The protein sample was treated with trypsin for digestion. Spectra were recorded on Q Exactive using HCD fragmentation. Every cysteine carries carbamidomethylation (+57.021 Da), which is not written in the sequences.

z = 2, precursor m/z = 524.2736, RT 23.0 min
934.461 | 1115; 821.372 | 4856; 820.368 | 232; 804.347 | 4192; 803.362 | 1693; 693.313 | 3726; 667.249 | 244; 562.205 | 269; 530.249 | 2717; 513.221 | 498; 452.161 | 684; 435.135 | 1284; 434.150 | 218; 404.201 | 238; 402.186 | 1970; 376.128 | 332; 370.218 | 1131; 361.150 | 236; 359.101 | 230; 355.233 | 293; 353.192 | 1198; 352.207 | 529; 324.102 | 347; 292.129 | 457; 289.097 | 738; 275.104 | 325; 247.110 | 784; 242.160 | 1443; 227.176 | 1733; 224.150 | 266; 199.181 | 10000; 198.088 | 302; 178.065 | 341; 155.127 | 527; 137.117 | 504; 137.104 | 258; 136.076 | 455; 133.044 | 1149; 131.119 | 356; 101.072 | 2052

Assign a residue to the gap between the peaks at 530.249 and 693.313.
The distance between the peaks is 163.064, which fits the residue mass of tyrosine (Y), 163.063.

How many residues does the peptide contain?
It contains 8 residues.

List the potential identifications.
LIQYCQSK[+8.0142] 99%

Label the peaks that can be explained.
155.127 = y(1); 242.160 = y(2); 370.218 = y(3); 530.249 = y(4); 693.313 = y(5); 821.372 = y(6); 934.461 = y(7); 227.176 = b(2); 355.233 = b(3); 137.117 = y(1)-H2O; 224.150 = y(2)-H2O; 352.207 = y(3)-H2O; 353.192 = y(3)-NH3; 513.221 = y(4)-NH3; 803.362 = y(6)-H2O; 804.347 = y(6)-NH3; 402.186 = y(6)-H2O++; 199.181 = a(2); 289.097 = internal CQ; 292.129 = internal QY; 324.102 = internal YC; 376.128 = internal CQS; 452.161 = internal QYC; 101.072 = immonium Q; 133.044 = immonium C(cam); 136.076 = immonium Y

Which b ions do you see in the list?
b2 and b3.

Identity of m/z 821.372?
The signal at m/z 821.372 is annotated y(6): the last 6 residues (QYCQSK), charge 1+.